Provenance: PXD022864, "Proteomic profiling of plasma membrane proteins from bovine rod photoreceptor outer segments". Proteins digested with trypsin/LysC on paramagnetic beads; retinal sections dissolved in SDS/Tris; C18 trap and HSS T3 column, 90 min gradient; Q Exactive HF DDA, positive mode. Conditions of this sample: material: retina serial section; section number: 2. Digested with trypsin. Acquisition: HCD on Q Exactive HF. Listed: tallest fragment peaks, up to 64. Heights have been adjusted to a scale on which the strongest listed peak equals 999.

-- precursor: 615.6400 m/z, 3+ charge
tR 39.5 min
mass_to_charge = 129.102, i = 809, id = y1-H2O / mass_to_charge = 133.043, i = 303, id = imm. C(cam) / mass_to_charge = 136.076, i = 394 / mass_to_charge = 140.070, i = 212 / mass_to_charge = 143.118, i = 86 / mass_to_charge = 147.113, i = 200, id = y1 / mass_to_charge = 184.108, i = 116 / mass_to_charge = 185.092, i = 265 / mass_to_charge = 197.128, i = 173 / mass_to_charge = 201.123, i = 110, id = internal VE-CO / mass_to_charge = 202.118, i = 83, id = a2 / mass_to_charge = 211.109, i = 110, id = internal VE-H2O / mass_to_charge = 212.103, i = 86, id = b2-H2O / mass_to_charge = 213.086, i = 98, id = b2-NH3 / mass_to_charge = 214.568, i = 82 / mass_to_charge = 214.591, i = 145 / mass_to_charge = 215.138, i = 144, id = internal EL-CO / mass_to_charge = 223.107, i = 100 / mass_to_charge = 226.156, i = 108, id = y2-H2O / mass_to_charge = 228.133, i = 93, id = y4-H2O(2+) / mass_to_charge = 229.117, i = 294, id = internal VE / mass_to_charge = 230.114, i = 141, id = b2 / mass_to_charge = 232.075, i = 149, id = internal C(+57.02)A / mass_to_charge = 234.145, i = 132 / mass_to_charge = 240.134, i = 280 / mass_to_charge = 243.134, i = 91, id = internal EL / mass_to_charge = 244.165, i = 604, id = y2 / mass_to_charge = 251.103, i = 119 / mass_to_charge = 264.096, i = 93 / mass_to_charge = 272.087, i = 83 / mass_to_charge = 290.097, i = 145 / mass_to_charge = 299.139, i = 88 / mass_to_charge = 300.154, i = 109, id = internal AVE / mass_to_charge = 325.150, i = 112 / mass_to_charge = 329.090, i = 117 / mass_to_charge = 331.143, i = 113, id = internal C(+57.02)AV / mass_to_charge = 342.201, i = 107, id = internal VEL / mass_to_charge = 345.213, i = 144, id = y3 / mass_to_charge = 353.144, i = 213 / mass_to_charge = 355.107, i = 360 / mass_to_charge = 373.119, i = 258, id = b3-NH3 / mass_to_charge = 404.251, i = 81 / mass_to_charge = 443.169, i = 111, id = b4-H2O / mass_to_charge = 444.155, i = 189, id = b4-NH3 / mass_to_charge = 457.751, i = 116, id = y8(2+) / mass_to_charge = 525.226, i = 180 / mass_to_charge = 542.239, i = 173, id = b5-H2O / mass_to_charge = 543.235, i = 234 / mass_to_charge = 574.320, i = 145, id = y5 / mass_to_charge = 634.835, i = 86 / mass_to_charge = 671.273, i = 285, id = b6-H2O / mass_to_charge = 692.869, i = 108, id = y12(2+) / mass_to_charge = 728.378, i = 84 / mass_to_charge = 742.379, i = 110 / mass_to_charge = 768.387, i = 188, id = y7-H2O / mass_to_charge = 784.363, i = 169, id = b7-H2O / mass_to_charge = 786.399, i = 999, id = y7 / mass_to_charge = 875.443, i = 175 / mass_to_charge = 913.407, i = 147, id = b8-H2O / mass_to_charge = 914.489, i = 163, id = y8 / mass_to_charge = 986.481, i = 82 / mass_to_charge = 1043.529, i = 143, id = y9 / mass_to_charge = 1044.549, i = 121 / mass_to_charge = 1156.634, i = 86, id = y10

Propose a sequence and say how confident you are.
QTC(+57.02)AVELEKPDTQTPK
ID confidence: 0.99